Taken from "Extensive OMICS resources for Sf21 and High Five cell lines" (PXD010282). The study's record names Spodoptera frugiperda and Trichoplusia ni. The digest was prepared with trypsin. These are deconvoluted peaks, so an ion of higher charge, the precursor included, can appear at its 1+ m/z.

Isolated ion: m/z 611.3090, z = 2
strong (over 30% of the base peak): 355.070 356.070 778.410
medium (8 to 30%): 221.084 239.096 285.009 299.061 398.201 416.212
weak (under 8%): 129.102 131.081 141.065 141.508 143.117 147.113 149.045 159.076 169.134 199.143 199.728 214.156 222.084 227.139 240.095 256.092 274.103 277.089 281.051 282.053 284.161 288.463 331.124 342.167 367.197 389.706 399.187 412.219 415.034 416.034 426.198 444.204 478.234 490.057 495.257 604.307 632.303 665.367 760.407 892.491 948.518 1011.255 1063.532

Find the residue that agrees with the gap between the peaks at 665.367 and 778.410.
That is a gap of 113.043, so it matches proline (P) with oxidation (residue mass 113.048).

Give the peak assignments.
y1 +K = 147.113, y3 +GY = 367.197, y4 +Q = 495.257, y6 +GI = 665.367, y7 +P[Oxidation] = 778.410, y7 2+ = 389.706, y9 +GL = 948.518, y10 +D = 1063.532, b2 +GT = 159.076, b3 +D = 274.103, b4 +G = 331.124, b5 +L = 444.204, y1-H2O = 129.102, y4-NH3 = 478.234, b2-H2O = 141.065, b3-H2O = 256.092, b5-H2O = 426.198, a2 = 131.081, a5 = 416.212, GLP[Oxidation] internal = 284.161, DGLP[Oxidation] internal = 399.187, P[Oxidation]GIQ internal = 412.219, P[Oxidation]GIQGY internal = 632.303

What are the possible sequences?
GTDGLP[Oxidation]GIQGYK - probable, 90%